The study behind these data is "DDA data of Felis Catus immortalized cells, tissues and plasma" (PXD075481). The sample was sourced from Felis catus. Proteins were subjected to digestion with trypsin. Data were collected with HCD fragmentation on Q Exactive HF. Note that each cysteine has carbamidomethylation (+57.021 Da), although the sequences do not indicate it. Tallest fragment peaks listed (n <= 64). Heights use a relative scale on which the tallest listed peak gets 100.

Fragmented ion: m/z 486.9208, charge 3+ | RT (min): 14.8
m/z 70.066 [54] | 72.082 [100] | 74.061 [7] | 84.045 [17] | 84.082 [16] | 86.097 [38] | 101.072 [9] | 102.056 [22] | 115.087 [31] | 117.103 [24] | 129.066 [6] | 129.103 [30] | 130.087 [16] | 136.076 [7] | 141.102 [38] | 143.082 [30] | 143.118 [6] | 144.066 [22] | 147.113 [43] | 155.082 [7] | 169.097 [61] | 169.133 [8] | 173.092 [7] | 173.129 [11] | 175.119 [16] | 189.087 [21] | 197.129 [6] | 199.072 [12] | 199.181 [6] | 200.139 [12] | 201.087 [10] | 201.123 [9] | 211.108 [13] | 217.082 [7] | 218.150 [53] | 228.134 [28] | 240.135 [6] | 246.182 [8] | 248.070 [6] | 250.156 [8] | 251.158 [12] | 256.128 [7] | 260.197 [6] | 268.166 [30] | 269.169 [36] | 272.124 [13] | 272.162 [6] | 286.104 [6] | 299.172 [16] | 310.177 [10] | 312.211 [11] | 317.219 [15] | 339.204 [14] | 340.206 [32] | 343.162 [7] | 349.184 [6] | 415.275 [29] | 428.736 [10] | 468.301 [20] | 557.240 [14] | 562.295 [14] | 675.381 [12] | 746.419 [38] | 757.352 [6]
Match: AAEAPASSEQTVAVK
Confidence: 0.90
Runners-up: none close
Modified residues: none; Elemental formula: C61H103N17O24; Matched intensity: 36%; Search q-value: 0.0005; Protein match: Brain abundant membrane attached signal protein 1 (BASP1, A0ABI7YMM6); Residues: 226-240; Organism: Felis catus
Annotation:
m/z 70.066 [54] imm. P | 72.082 [100] imm. V | 74.061 [7] y1²⁺ | 84.045 [17] imm. E-H2O | 84.082 [16] imm. K-NH3 | 86.097 [38] none | 101.072 [9] imm. Q | 102.056 [22] imm. E | 115.087 [31] a2 | 117.103 [24] none | 129.066 [6] none | 129.103 [30] y1-H2O | 130.087 [16] y1-NH3 | 136.076 [7] none | 141.102 [38] none | 143.082 [30] b2 | 143.118 [6] none | 144.066 [22] none | 147.113 [43] y1 | 155.082 [7] none | 169.097 [61] none | 169.133 [8] none | 173.092 [7] none | 173.129 [11] none | 175.119 [16] none | 189.087 [21] none | 197.129 [6] none | 199.072 [12] none | 199.181 [6] none | 200.139 [12] none | 201.087 [10] none | 201.123 [9] none | 211.108 [13] none | 217.082 [7] none | 218.150 [53] none | 228.134 [28] none | 240.135 [6] internal-APA | 246.182 [8] y2 | 248.070 [6] none | 250.156 [8] none | 251.158 [12] none | 256.128 [7] internal-PAS | 260.197 [6] none | 268.166 [30] none | 269.169 [36] none | 272.124 [13] b3 | 272.162 [6] internal-TVA | 286.104 [6] none | 299.172 [16] none | 310.177 [10] none | 312.211 [11] none | 317.219 [15] y3 | 339.204 [14] none | 340.206 [32] none | 343.162 [7] b4 | 349.184 [6] none | 415.275 [29] none | 428.736 [10] none | 468.301 [20] none | 557.240 [14] none | 562.295 [14] none | 675.381 [12] none | 746.419 [38] none | 757.352 [6] none
Further peaks fit a co-eluting peptide: VQAINVSSR/2 at m/z 487.28, with y1 175.119, b2 228.134, b3 299.172, y3 349.184, y5 562.295, y6 675.381, y7 746.419